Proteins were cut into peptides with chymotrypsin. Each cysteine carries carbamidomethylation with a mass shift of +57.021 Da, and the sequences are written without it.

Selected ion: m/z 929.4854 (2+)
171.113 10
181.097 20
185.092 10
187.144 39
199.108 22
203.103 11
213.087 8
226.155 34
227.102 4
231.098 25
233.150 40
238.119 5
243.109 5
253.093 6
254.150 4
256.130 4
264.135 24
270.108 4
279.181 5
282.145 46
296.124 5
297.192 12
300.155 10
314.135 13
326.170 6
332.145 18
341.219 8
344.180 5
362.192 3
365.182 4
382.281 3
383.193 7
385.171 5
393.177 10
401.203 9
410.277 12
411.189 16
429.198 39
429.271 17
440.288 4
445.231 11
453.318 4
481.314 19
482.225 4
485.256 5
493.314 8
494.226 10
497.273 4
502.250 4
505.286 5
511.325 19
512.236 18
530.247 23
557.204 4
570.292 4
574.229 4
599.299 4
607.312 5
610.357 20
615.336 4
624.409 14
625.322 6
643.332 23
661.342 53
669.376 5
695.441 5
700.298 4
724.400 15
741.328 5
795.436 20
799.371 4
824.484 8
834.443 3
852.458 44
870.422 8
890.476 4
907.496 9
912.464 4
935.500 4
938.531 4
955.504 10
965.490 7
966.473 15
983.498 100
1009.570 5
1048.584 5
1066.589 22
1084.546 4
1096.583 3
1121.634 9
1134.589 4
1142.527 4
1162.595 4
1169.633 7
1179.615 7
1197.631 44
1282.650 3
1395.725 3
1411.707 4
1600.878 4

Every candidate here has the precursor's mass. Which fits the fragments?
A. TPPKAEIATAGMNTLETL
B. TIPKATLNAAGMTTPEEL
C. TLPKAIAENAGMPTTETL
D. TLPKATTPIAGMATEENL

C - TLPKAIAENAGMPTTETL. Matched b and y ions per candidate: 4 for A, 3 for B, 14 for C and 2 for D.

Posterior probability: 0.98
Peak assignments: y(6) (661.342); PTT-18 internal (282.145); b(12) (1197.631); y(2) (233.150); a(2) (187.144); PTTE internal (429.198); PTTET internal (530.247); y(6)-18 (643.332); b(11) (1066.589); PKAIAE internal (610.357); b(5) (511.325); PKAIA internal (481.314); TTE internal (332.145); b(6) (624.409); TTE-18 internal (314.135); PKA internal (297.192); LPKA internal (410.277); y(4)-18 (445.231); PTT internal (300.155); b(8) (824.484); b(5)-18 (493.314); a(12) (1169.633); b(12)-18 (1179.615); NAG internal (243.109); b(10) (1009.570); b(11)-18 (1048.584); b(10)^2+ (505.286); y(3)-18 (344.180); b(7) (695.441); b(4) (440.288); b(9) (938.531); b(14) (1395.725); y(3) (362.192)